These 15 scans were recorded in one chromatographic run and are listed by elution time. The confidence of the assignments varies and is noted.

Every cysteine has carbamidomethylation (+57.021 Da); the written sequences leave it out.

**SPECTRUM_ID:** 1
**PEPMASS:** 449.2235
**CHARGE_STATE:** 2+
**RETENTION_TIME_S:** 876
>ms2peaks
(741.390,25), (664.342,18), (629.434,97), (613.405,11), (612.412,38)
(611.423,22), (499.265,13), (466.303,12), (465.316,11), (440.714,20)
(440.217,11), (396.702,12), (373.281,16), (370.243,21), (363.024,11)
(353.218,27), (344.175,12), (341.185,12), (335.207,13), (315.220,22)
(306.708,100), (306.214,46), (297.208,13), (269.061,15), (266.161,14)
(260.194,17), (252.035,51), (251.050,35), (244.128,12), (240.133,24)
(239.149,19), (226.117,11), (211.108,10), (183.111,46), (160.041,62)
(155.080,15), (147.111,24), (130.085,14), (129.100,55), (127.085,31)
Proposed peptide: [Gln->pyro-Glu]-QVSTHKQS - highly likely
Monoisotopic mass: 896.4352 Da
Explained intensity: 14%
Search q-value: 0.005
Identified fragments:
y4: 499.265
y6^2: 344.175
b2: 211.108
b6: 664.342
b7^2: 396.702
a2: 183.111
parent-18^2: 440.217
parent-17^2: 440.714

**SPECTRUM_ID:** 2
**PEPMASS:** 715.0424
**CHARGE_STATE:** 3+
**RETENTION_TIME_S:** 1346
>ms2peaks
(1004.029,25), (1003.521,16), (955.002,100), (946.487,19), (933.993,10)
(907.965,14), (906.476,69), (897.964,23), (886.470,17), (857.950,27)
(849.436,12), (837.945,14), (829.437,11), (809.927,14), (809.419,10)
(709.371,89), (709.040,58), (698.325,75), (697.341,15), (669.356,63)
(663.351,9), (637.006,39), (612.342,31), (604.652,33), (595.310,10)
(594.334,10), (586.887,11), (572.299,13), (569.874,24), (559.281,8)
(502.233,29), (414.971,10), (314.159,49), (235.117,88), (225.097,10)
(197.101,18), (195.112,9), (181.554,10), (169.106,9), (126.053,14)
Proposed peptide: HPPPPPFQNQQRPPRRGH - highly likely
Monoisotopic mass: 2142.1096 Da
Explained intensity: 67%
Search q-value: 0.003
Identified fragments:
y13^2: 809.419
y14^2: 857.950
y15^2: 906.476
y15^3: 604.652
y16^2: 955.002
y16^3: 637.006
y17^2: 1003.521
y17^3: 669.356
b2: 235.117
b14^2: 809.927
y14-17^2: 849.436
y15-17^2: 897.964
y16-17^2: 946.487
b3-18: 314.159
parent-18^3: 709.040
parent-17^3: 709.371
internal PP: 195.112
y17^2 M+1: 1004.029

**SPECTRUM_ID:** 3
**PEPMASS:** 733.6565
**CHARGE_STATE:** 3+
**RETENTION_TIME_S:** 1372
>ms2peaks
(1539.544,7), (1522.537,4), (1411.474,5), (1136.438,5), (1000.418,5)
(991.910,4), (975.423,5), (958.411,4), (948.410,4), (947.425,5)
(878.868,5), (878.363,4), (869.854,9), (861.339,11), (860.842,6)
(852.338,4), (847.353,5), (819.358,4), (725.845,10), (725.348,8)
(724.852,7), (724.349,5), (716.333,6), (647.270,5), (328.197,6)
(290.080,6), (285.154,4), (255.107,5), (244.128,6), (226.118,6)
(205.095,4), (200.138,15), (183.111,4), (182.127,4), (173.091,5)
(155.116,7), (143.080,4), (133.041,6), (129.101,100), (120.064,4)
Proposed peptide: AKQDSCRSQLCECDKAAAT - highly likely
Monoisotopic mass: 2197.9514 Da
Explained intensity: 30%
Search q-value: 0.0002
Identified fragments:
y1: 120.064
y15^2: 878.868
y17^2: 1000.418
b2: 200.138
b3: 328.197
b14^2: 869.854
y2-18: 173.091
y3-18: 244.128
y8-18: 847.353
y17-17^2: 991.910
b2-18: 182.127
b2-17: 183.111
b14-18^2: 860.842
b14-17^2: 861.339
immonium C(cam): 133.041

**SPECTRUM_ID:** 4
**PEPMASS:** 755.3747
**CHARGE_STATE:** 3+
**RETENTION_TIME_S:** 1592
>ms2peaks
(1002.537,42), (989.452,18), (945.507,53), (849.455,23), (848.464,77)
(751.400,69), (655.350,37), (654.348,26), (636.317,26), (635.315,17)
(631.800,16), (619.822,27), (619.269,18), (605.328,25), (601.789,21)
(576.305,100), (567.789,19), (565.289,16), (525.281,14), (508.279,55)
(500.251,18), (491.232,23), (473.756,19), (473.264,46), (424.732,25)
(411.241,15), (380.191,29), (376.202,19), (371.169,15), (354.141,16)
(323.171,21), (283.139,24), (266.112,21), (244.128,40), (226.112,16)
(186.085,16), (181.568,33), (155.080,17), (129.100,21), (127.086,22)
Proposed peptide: QGPPQQGGQQQQGPPPPQGKPQ - highly likely
Monoisotopic mass: 2263.1094 Da
Explained intensity: 55%
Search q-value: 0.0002
Identified fragments:
y2: 244.128
y6: 654.348
y7: 751.400
y7^2: 376.202
y8: 848.464
y8^2: 424.732
y9: 945.507
y9^2: 473.264
y10: 1002.537
b2: 186.085
b3: 283.139
b4: 380.191
b6: 636.317
b3-17: 266.112
b5-17: 491.232
b6-17: 619.269
b10-17: 989.452
internal GP-28: 127.086
internal GP: 155.080
internal PPQ: 323.171

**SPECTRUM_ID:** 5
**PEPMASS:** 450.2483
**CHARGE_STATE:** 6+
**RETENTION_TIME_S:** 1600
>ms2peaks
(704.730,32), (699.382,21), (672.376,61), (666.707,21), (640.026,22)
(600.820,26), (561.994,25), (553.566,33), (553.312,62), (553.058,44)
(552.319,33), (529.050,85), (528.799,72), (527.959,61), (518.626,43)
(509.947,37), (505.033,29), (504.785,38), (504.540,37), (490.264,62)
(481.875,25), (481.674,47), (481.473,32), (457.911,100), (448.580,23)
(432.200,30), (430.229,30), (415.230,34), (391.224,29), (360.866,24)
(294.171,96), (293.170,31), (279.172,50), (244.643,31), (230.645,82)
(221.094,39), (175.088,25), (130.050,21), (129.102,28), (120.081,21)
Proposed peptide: RHPPPPPFQNQQRPPRRGHRQL - highly likely
Monoisotopic mass: 2695.4545 Da
Explained intensity: 20%
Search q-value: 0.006
Identified fragments:
y15^3: 640.026
y16^3: 672.376
y17^3: 704.730
b2: 294.171
b3: 391.224
b4^2: 244.643
b5^2: 293.170
immonium F: 120.081

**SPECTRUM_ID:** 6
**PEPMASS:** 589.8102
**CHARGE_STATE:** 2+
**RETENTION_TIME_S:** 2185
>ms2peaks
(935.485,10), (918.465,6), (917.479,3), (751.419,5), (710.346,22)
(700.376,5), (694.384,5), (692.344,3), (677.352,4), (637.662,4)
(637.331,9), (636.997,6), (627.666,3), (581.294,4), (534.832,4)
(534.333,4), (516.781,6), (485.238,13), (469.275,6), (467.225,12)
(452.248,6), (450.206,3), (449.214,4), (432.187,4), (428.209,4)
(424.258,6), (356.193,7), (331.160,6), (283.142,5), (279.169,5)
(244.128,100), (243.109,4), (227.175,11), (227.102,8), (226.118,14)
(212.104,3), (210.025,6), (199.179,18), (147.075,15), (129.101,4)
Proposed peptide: LIAGNPQGPSPQ - almost certain
Monoisotopic mass: 1177.6091 Da
Explained intensity: 80%
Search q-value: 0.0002
Identified fragments:
y1: 147.075
y2: 244.128
y3: 331.160
y4: 428.209
y5: 485.238
y7: 710.346
b2: 227.175
b5: 469.275
b7: 694.384
b8: 751.419
b10: 935.485
y2-18: 226.118
y2-17: 227.102
y5-18: 467.225
y7-18: 692.344
b5-17: 452.248
b7-17: 677.352
b10-18: 917.479
b10-17: 918.465
a2: 199.179
parent-17^2: 581.294
internal NP: 212.104
internal AGN: 243.109
internal PQG: 283.142
internal IAGN: 356.193

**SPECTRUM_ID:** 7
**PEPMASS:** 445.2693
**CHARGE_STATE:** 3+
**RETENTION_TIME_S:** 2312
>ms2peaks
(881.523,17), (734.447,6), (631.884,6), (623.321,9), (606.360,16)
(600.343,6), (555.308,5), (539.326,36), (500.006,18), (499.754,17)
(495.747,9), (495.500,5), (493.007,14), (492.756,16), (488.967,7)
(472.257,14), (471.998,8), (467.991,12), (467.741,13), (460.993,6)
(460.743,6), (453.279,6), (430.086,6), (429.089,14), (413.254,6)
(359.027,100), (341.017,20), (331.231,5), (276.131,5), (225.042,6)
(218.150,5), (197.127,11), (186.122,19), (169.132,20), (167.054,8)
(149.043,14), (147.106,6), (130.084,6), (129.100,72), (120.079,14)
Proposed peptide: AGKPVFKFQLAK - almost certain
Monoisotopic mass: 1332.7918 Da
Explained intensity: 33%
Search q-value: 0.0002
Identified fragments:
y2: 218.150
y3: 331.231
y5: 606.360
y6: 734.447
y7: 881.523
y9^2: 539.326
y11^2: 631.884
b5: 453.279
b6: 600.343
y1-18: 129.100
y1-17: 130.084
b3-18^2: 120.079

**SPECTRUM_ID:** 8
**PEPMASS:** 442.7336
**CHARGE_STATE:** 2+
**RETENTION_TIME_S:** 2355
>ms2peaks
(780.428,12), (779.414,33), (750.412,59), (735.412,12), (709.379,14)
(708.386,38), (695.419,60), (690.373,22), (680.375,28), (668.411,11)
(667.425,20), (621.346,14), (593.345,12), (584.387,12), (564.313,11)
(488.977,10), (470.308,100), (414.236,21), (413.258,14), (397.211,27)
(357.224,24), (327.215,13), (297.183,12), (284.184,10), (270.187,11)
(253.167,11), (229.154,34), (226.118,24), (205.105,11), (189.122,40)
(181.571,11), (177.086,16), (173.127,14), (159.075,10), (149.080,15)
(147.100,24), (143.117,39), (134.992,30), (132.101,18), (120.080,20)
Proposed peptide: VARFFSAS - highly likely
Monoisotopic mass: 883.4552 Da
Explained intensity: 22%
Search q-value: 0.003
Identified fragments:
y2: 177.086
b3: 327.215
b5: 621.346
b6: 708.386
b7: 779.414
y2-18: 159.075
b6-18: 690.373
a2: 143.117
immonium F: 120.080

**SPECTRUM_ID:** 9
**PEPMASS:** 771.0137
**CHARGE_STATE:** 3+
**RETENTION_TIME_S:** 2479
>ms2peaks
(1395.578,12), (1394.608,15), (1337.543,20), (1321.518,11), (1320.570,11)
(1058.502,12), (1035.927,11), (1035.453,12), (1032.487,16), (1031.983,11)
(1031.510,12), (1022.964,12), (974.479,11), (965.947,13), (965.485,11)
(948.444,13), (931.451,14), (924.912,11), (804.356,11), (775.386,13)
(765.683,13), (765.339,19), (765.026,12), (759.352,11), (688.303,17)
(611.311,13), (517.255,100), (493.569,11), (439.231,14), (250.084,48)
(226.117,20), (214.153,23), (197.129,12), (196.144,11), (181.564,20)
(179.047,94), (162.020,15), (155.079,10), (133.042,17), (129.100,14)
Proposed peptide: QINSRYWCNDGKTPGAVNAC - highly likely
Monoisotopic mass: 2310.0270 Da
Explained intensity: 53%
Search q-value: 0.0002
Identified fragments:
y1: 179.047
y2: 250.084
y7: 688.303
y10: 974.479
y18^2: 1035.453
b10: 1337.543
b11: 1394.608
b16^2: 924.912
b7-17: 931.451
b17-17^2: 965.947
b18-17^2: 1022.964
b19-17^2: 1058.502
a2: 214.153
parent-18^3: 765.026
parent-17^3: 765.339
internal PG: 155.079
internal PGA: 226.117
internal PGAVN: 439.231
immonium C(cam): 133.042

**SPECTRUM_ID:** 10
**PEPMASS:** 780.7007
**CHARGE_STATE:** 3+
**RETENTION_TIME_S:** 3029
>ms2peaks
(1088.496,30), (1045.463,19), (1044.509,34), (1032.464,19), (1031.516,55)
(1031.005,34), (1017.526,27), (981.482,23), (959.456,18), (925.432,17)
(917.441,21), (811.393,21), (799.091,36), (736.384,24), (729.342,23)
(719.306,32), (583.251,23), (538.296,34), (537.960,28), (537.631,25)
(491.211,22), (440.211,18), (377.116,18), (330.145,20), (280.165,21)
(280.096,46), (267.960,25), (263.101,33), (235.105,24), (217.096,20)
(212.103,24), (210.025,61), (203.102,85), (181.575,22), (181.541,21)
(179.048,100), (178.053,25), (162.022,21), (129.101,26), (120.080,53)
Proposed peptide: FDVEVGRTICTKSQPNLDTC - highly likely
Monoisotopic mass: 2339.0886 Da
Explained intensity: 45%
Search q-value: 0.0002
Identified fragments:
y1: 179.048
y2: 280.096
y6: 719.306
y16^2: 925.432
b2: 263.101
b4: 491.211
b9: 1017.526
b14^2: 811.393
b18^2: 1031.005
y3-18: 377.116
y9-17: 1045.463
y19-17^2: 1088.496
a2: 235.105
internal PNLD: 440.211
immonium F: 120.080
b18^2 M+1: 1031.516

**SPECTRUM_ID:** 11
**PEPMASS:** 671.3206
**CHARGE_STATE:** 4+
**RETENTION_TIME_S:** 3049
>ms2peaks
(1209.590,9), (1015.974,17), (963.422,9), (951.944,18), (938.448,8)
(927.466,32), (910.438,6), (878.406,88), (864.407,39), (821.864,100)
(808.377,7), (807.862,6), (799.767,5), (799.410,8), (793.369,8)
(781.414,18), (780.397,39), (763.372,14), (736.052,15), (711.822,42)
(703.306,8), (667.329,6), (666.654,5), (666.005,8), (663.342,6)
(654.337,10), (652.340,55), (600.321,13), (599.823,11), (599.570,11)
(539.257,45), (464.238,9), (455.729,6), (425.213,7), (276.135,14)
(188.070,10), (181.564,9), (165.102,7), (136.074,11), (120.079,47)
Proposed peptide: RATNYNAGDRSTDYGIFQINSRY - highly likely
Monoisotopic mass: 2681.2582 Da
Explained intensity: 73%
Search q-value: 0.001
Identified fragments:
y3: 425.213
y4: 539.257
y5: 652.340
y6: 780.397
y7: 927.466
y7^2: 464.238
b3^2: 165.102
b9: 963.422
b13^2: 711.822
b15^2: 821.864
b16^2: 878.406
b17^2: 951.944
b18^2: 1015.974
y6-17: 763.372
y7-17: 910.438
y7-17^2: 455.729
b6-17: 703.306
internal FQ: 276.135
immonium F: 120.079
immonium Y: 136.074

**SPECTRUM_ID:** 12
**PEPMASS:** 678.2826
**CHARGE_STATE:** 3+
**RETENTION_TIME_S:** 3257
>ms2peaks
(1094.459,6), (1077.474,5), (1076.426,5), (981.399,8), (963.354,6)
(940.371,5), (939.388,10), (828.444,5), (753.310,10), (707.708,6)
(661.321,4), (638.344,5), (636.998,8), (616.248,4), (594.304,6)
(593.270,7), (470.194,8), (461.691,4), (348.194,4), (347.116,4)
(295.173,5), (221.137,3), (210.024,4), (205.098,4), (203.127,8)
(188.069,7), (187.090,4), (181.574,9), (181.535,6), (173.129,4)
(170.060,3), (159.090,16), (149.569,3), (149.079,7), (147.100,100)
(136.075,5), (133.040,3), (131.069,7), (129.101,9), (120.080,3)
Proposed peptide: M[Oxidation]MHTVYDSIWCNMKSN - about even; or MM[Oxidation]HTVYDSIWCNMKSN - less likely
The fragments leave the site open.
Identified fragments (best match):
y3: 348.194
y5: 593.270
y6: 753.310
y7: 939.388
y7^2: 470.194
b5: 616.248
b8: 981.399
b9: 1094.459
b8-18: 963.354
immonium Y: 136.075
immonium W: 159.090

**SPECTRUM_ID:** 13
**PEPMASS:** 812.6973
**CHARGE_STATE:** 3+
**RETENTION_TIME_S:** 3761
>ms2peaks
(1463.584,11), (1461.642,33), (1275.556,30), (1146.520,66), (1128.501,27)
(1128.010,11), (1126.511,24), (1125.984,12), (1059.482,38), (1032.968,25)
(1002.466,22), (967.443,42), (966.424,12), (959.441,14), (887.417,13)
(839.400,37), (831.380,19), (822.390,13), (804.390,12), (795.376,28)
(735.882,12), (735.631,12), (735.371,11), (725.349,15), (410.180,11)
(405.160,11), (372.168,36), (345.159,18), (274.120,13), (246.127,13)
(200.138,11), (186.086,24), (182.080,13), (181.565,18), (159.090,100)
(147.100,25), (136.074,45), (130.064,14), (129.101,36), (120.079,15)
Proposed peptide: ANWMCLAKWESGYNTRATNY - almost certain
Monoisotopic mass: 2435.0787 Da
Explained intensity: 71%
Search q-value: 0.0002
Identified fragments:
y1: 182.080
y6: 725.349
y7: 839.400
y8: 1002.466
y9: 1059.482
y10: 1146.520
y11: 1275.556
y12: 1461.642
y13^2: 795.376
y15^2: 887.417
y16^2: 967.443
y17^2: 1032.968
b2: 186.086
b3: 372.168
b19^2: 1128.010
y10-18: 1128.501
internal AK: 200.138
internal CL-28: 246.127
internal CL: 274.120
internal CLA: 345.159
internal MCL: 405.160
immonium Y: 136.074
immonium W: 159.090

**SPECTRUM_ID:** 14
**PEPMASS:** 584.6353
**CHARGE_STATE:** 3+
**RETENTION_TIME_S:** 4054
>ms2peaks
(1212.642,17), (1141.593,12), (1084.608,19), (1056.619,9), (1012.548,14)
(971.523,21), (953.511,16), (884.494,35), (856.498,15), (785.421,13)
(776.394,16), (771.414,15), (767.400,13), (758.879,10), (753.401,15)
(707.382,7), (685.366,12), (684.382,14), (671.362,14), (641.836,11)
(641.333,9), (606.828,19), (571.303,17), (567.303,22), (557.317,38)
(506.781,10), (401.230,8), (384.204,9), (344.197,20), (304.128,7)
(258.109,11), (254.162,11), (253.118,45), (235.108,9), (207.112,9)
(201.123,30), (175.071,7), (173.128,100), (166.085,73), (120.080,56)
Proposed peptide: SLPRFPSVSLQEASSF - almost certain
Monoisotopic mass: 1750.8890 Da
Explained intensity: 65%
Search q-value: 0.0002
Identified fragments:
y1: 166.085
y2: 253.118
y14^2: 776.394
b2: 201.123
b7: 785.421
b8: 884.494
b9: 971.523
b10: 1084.608
b12^2: 671.362
y2-18: 235.108
b9-18: 953.511
a2: 173.128
a8: 856.498
a10: 1056.619
internal SS: 175.071
internal PR: 254.162
internal QE: 258.109
internal PRF: 401.230
internal PRFPSV: 684.382
immonium F: 120.080

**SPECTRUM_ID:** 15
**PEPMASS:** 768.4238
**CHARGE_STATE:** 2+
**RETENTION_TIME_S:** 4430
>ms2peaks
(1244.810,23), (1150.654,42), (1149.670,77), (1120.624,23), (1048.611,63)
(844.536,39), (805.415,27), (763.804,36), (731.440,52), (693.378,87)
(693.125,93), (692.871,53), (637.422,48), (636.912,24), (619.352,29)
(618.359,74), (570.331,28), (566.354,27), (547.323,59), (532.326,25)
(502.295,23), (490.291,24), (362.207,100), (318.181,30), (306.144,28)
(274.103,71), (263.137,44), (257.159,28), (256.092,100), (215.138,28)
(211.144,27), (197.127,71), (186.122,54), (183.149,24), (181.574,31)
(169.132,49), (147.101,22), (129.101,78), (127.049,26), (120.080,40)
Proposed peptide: GSEITGFLLAGKPVF - almost certain
Monoisotopic mass: 1534.8395 Da
Explained intensity: 45%
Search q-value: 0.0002
Identified fragments:
y3: 362.207
y5: 547.323
y6: 618.359
y7: 731.440
y8: 844.536
y10: 1048.611
y11: 1149.670
b3: 274.103
b8: 805.415
b2-18: 127.049
b3-18: 256.092
internal AGK: 257.159
internal TGF: 306.144
internal GFL: 318.181
immonium F: 120.080

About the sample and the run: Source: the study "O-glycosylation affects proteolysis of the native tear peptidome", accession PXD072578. The sample was sourced from Homo sapiens. Endogenous (native) tear fluid peptides were profiled to characterise circulating O-glycopeptides and how O-glycan proximity affects proteolytic cleavage. Tear fluid from two individual donors and one pooled sample was analysed label-free without enzymatic digestion. The sample: material: tear fluid; extract: endogenous peptides (10 kDa filtrate). There was no protease digestion in this experiment. Instrument: Orbitrap Eclipse, HCD.